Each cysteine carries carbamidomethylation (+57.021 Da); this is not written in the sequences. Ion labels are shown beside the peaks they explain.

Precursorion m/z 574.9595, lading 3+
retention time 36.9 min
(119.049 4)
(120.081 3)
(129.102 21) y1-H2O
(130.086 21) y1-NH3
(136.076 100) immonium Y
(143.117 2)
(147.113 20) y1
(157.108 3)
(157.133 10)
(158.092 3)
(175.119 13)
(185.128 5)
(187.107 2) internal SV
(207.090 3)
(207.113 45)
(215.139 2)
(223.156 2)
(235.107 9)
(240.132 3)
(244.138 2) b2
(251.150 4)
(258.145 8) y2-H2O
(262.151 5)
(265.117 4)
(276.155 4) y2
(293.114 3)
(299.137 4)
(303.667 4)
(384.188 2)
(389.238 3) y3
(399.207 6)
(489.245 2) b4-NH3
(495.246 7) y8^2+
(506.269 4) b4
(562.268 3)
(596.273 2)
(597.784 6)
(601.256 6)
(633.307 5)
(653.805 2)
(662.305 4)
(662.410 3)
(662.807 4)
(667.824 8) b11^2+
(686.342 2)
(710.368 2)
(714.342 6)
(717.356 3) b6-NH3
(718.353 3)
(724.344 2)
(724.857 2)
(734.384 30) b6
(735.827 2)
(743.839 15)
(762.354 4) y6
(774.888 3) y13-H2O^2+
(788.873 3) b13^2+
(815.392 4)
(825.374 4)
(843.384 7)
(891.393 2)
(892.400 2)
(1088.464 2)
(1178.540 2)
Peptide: RSVYIDARDEELEK
Estimated confidence: confident
Modifications: none; Molecular formula: C73H119N21O27; Monoisotopic mass: 1721.8584 Da; Explained intensity: 51%; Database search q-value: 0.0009; Organism: Homo sapiens; Precursor neutral mass: 1721.857 Da; Order taken from the database: R1-S2, V3-Y4, I5-D6, A7-R8, D9-E11
Probably mixed in: AYYEFREEAYHSR, 3+, precursor 574.26. Ions: y1 175.119, b2 235.107, y2 262.151, y3 399.207, y4 562.268, y5 633.307, y7 891.393, b8 1088.464

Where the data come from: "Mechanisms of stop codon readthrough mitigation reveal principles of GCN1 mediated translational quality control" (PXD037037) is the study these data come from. Species listed for the study: Caenorhabditis elegans and Homo sapiens. Cleaved with trypsin. The spectra come from Q Exactive HF, and fragmentation was by HCD.